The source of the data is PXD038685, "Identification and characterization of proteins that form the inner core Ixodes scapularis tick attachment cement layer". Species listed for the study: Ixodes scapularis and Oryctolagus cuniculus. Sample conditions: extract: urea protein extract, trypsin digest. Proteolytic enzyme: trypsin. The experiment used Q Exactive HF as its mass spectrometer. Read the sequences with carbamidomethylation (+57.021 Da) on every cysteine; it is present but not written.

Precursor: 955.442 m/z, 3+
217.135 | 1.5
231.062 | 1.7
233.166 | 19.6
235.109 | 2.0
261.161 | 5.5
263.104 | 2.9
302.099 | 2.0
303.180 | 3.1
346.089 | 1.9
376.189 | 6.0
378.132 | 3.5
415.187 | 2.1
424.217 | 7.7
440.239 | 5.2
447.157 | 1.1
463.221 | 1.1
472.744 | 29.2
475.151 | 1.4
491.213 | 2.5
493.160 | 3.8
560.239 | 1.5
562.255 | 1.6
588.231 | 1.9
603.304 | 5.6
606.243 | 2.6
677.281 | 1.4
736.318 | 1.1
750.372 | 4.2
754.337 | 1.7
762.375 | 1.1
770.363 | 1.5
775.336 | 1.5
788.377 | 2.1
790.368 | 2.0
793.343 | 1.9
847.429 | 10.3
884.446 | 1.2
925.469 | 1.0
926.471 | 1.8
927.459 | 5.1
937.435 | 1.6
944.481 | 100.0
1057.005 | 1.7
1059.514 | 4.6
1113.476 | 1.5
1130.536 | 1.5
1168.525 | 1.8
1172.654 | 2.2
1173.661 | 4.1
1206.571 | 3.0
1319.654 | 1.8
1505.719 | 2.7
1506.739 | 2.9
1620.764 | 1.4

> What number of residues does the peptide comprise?
It has 24 residues.

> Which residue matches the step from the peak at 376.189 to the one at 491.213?
Between the peaks lies a gap of 115.024, matching aspartate (D), for which the residue mass is 115.027.

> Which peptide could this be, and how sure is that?
LFDDDFGSSFLDGELFDPPFYHQR
Assignment confidence: 99%

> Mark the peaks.
231.06 (internal-DD); 233.17 (a2); 235.11 (internal-SF); 261.16 (b2); 263.10 (internal-FD); 302.10 (internal-DGE); 303.18 (y2); 346.09 (internal-DDD); 376.19 (b3); 378.13 (internal-FDD); 415.19 (internal-LDGE); 424.22 (y6++); 440.24 (y3); 463.22 (a4); 472.74 (y7++); 491.21 (b4); 493.16 (internal-FDDD); 588.23 (b5-H2O); 603.30 (y4); 606.24 (b5); 750.37 (y5); 770.36 (internal-PPFYHQ); 847.43 (y6); 927.46 (y7-NH3); 944.48 (y7); 1059.51 (y8); 1206.57 (y9); 1319.65 (y10); 1505.72 (y12); 1620.76 (y13)

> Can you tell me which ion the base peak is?
The ion observed at m/z 944.481 is y7. It represents the last 7 residues (PPFYHQR), charge 1+.

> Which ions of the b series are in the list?
b2, b3, b4 and b5.